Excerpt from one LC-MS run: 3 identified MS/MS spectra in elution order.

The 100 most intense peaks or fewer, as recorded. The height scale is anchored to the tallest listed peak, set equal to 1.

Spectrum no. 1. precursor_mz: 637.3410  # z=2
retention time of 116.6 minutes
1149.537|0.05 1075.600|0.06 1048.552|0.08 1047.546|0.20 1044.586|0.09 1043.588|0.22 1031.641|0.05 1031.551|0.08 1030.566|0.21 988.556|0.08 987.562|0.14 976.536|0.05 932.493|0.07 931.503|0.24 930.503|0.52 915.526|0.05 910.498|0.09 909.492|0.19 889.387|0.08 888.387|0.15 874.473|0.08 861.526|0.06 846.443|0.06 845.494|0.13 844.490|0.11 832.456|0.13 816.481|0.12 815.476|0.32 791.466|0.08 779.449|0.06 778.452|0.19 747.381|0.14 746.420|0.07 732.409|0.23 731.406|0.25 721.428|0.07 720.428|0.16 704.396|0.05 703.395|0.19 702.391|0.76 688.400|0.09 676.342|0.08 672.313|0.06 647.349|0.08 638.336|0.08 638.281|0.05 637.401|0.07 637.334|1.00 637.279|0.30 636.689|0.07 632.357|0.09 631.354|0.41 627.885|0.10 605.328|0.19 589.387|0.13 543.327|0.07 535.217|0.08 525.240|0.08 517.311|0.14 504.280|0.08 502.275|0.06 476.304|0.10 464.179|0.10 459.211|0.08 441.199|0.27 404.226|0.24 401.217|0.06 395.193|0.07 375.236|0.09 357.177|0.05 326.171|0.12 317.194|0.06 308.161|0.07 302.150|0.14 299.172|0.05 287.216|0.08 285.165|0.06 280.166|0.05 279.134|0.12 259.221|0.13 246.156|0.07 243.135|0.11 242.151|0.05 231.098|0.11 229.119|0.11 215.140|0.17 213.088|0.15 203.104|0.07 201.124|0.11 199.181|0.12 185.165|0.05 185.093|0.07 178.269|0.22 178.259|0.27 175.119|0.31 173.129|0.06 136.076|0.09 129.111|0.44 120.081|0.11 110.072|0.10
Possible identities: {"ETLDLANLSAAR": "99%"}
Chemical formula: C53H92N16O20 | Theoretical neutral mass: 1272.6674 Da | Share of listed intensity explained: 33% | Order not fixed by the main ion series: E1-T2
Fragment annotation:
175.119,y1
203.104,a2
213.088,b2-H2O
231.098,b2
246.156,y2
299.172,internal-LAN
317.194,y3
326.171,b3-H2O
404.226,y4
441.199,b4-H2O
459.211,b4
517.311,y5
631.354,y6
632.357,y6 M+1
702.391,y7
703.395,y7 M+1
704.396,y7 M+2
815.476,y8
816.481,y8 M+1
930.503,y9
931.503,y9 M+1
1043.588,y10
1044.586,y10 M+1

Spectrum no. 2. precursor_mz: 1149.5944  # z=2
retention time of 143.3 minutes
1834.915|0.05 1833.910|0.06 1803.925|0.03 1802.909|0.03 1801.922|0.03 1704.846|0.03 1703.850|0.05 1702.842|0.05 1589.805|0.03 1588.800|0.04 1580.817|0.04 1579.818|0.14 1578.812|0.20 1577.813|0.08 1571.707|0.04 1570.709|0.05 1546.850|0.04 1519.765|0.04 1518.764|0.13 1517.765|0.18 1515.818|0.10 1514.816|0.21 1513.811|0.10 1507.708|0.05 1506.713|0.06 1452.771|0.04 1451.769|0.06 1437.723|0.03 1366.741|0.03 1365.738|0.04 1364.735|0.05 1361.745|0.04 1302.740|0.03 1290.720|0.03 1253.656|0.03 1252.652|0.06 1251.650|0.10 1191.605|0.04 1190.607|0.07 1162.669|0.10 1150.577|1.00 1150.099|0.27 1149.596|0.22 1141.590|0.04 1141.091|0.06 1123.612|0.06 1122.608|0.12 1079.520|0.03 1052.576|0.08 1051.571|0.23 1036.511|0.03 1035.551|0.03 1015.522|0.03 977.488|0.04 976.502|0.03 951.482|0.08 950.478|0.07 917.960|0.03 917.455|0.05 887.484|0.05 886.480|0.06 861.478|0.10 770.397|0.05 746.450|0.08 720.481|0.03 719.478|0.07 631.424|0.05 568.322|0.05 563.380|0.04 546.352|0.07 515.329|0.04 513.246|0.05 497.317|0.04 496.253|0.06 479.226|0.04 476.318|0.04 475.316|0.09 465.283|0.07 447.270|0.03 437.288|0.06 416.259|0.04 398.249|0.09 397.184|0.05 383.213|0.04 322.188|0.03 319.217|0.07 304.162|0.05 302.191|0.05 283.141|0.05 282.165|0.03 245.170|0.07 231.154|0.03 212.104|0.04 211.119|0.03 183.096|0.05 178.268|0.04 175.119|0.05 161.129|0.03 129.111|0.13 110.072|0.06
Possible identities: {"FLSLEEQSLEAPAITRPPHY": "90%"}
Chemical formula: C105H160N26O32 | Theoretical neutral mass: 2297.1692 Da | Share of listed intensity explained: 22% | Order not fixed by the main ion series: F1-Q7, P12-I14, T15-R16, P17-Y20
Fragment annotation:
110.072,Imm-H
513.246,y4
770.397,y6
1051.571,y9
1052.576,y9 M+1
1122.608,y10
1123.612,y10 M+1
1141.091,precursor-NH3^2
1141.590,precursor-NH3^2 M+1
1149.596,precursor^2
1150.099,precursor^2 M+1
1251.650,y11
1252.652,y11 M+1
1253.656,y11 M+2
1364.735,y12
1365.738,y12 M+1
1366.741,y12 M+2
1451.769,y13
1452.771,y13 M+1
Looks chimeric with: NPANVVNAPMVGTVYMAPAPGAR, charge 2, m/z 1149.08; its peaks: y1 175.119, b2 212.104, b3 283.141, b4 397.184, b5 496.253, y6 568.322, y12 1190.607, y15 1517.765, y16 1588.800, y17 1702.842, y18 1801.922

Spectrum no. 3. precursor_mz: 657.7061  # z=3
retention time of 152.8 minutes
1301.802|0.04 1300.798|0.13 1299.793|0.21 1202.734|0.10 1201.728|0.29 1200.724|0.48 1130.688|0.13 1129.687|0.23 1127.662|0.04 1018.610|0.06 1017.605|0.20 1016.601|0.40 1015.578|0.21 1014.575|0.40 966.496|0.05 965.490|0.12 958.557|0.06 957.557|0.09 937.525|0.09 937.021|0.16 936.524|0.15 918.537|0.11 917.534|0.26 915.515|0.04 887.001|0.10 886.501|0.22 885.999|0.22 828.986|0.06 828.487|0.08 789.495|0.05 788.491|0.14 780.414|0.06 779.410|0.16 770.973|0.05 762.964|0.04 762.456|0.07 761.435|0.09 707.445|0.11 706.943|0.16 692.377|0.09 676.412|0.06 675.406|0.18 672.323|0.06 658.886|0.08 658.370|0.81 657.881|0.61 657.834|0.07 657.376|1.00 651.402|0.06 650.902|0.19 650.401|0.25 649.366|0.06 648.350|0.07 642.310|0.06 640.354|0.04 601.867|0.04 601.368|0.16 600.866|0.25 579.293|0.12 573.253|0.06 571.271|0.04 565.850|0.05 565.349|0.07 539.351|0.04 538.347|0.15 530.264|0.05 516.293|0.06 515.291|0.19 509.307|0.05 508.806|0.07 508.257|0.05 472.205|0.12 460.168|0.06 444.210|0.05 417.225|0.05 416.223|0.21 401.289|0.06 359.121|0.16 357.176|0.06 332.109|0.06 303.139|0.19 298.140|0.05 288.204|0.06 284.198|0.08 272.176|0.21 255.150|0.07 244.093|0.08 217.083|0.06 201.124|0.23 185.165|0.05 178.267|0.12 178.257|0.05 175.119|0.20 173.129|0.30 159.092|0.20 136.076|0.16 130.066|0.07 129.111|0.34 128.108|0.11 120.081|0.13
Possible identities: {"VTDDQLVAIVELHHLLR": "99%"}
Chemical formula: C88H147N25O26 | Theoretical neutral mass: 1970.0949 Da | Share of listed intensity explained: 53% | Order not fixed by the main ion series: none
Fragment annotation:
173.129,a2
175.119,y1
201.124,b2
217.083,internal-TD
244.093,internal-DQ
284.198,internal-LVA
288.204,y2
298.140,b3-H2O
332.109,internal-TDD
357.176,internal-DQL
359.121,internal-DDQ
401.289,y3
460.168,internal-TDDQ
472.205,internal-DDQL
508.806,y8^2
509.307,y8^2 M+1
538.347,y4
539.351,y4 M+1
565.349,y9^2
565.850,y9^2 M+1
600.866,y10^2
601.368,y10^2 M+1
601.867,y10^2 M+2
650.401,y11^2
650.902,y11^2 M+1
651.402,y11^2 M+2
672.323,b6
675.406,y5
676.412,y5 M+1
706.943,y12^2
707.445,y12^2 M+1
762.456,y13-NH3^2
762.964,y13-NH3^2 M+1
770.973,y13^2
788.491,y6
789.495,y6 M+1
828.487,y14^2
828.986,y14^2 M+1
885.999,y15^2
886.501,y15^2 M+1
887.001,y15^2 M+2
917.534,y7
918.537,y7 M+1
936.524,y16^2
937.021,y16^2 M+1
937.525,y16^2 M+2
1016.601,y8
1017.605,y8 M+1
1018.610,y8 M+2
1129.687,y9
1130.688,y9 M+1
1200.724,y10
1201.728,y10 M+1
1202.734,y10 M+2
1299.793,y11
1300.798,y11 M+1
1301.802,y11 M+2

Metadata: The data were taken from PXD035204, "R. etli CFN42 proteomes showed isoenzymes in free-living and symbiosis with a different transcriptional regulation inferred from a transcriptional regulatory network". The biological material was derived from Rhizobium etli CFN 42. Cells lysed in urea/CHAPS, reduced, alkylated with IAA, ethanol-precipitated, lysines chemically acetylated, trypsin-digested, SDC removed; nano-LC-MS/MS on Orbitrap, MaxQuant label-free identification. Recorded for this sample: strain: CFN42; material: free-living cells; setting: free-living culture; time: 6 h growth; medium: minimal medium with ammonium chloride and succinate. Digestion of the proteins employed trypsin. Instrument: LTQ, HCD.